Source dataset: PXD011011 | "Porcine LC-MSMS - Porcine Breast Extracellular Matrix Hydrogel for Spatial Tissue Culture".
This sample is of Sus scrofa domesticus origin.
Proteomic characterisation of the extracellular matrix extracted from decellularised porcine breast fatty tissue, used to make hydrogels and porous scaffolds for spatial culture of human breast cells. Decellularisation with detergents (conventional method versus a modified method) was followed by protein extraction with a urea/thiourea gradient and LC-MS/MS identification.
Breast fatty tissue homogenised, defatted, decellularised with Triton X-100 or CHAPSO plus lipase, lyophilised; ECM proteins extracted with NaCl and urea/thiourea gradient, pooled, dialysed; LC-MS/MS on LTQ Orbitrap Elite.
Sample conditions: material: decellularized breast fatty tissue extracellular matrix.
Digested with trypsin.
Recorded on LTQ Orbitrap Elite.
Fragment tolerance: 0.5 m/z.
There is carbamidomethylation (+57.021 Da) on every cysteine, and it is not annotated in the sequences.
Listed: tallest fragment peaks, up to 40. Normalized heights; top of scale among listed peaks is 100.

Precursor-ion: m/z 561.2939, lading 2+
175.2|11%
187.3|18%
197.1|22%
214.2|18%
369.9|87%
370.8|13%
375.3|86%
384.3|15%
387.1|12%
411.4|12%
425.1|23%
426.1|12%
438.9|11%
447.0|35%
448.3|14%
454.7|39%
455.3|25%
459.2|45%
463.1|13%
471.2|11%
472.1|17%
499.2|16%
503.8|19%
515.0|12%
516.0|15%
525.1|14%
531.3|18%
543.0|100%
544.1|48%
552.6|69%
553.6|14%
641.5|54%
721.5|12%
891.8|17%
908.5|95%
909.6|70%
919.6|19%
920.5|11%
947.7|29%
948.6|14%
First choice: GRP(ox)GPP(ox)GPAGAR
Posterior probability: 70%
Ions assigned: 175.2 is y1, 197.1 is b2-NH3, 214.2 is b2, 369.9 is y8++, 384.3 is b4, 438.9 is b10++, 454.7 is y10++, 552.6 is parent-H2O++, 641.5 is y7, 908.5 is y10, 909.6 is y10 isotope, 947.7 is b11, 948.6 is b11 isotope